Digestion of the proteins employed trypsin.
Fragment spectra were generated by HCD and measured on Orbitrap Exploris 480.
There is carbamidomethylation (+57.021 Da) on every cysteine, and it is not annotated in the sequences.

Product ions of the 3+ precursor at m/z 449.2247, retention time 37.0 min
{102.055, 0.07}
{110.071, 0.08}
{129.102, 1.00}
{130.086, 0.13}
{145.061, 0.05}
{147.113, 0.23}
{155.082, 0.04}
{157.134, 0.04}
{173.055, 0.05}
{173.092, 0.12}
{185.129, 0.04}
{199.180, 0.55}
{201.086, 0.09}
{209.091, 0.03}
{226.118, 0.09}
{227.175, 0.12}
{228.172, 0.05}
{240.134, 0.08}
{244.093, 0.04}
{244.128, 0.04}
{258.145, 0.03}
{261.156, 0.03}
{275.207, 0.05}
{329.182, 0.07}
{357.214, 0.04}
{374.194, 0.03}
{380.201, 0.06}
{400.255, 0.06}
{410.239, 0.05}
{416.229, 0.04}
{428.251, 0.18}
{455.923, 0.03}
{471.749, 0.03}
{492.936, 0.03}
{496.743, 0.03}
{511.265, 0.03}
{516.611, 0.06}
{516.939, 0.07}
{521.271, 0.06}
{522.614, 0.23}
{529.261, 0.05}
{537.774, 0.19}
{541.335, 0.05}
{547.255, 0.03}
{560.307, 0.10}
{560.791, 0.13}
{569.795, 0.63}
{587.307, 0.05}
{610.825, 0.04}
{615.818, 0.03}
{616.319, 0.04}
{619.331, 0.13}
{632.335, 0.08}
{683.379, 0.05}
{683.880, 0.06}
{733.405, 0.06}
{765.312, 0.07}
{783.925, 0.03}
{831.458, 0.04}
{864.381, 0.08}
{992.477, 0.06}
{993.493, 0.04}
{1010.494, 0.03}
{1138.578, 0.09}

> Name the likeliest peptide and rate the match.
DGVNEAKEEINK [99%]

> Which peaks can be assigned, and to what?
129.102  y(1)-H2O
147.113  y(1)
537.774  y(9)++
130.086  y(1)-NH3
102.055  immonium E
145.061  a(2)
173.055  b(2)
529.261  y(9)-NH3++
587.307  y(10)++
616.319  y(11)++ isotope
831.458  y(7)
357.214  y(3)-NH3
244.128  a(3)
416.229  y(7)++
261.156  y(2)
615.818  y(11)++
471.749  y(8)-H2O++